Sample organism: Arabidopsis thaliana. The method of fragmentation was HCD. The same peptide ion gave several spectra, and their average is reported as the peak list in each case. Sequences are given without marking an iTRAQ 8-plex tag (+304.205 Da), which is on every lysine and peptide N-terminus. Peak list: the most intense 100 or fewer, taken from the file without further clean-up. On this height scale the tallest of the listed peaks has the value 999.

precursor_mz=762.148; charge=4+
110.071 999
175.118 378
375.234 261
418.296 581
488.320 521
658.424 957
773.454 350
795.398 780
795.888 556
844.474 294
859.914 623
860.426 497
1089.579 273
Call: IENEEGLTHFDEILQEADGIILSR
Match confidence: probable, 90%
Modified residues: only the fixed ones
Formula: C126[13C]7H213N34[15N]O46
Share of listed intensity explained: 100%
Order taken from the database: E2-L7, T8-D11, I13-E16, G19-I20, L22-S23
Peak assignments: imm(H) (110.07); y_1 (175.12); y_3 (375.23); b_1 (418.30); y_4 (488.32); y_6 (658.42); y_7 (773.45); b_11++ (795.40); b_11++ iso1 (795.89); y_8 (844.47); b_12++ (859.91); b_12++ iso1 (860.43); b_7 (1089.58)